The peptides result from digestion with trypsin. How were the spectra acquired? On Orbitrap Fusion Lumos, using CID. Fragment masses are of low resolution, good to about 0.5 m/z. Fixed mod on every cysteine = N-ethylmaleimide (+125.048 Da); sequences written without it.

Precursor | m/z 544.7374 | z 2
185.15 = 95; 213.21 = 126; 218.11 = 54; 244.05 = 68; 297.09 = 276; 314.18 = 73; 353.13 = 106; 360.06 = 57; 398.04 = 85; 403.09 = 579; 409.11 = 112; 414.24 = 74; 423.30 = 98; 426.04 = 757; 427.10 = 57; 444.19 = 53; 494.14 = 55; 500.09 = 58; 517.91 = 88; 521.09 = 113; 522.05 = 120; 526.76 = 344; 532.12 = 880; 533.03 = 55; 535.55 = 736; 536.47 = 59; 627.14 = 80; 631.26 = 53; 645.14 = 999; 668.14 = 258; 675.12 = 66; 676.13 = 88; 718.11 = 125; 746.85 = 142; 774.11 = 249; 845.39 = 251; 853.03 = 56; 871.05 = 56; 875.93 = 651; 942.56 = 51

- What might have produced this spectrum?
  1. ENAELECR | almost certain

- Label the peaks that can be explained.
  b2 244.05, b3-18 297.09, y4-18^2+ 314.18, y2 403.09, y6-18^2+ 414.24, y6^2+ 423.30, b4-18 426.04, b4 444.19, y3 532.12, y3 isotope 533.03, p-18^2+ 535.55, y4-18 627.14, y4 645.14, b6-18 668.14, y5 774.11, y6 845.39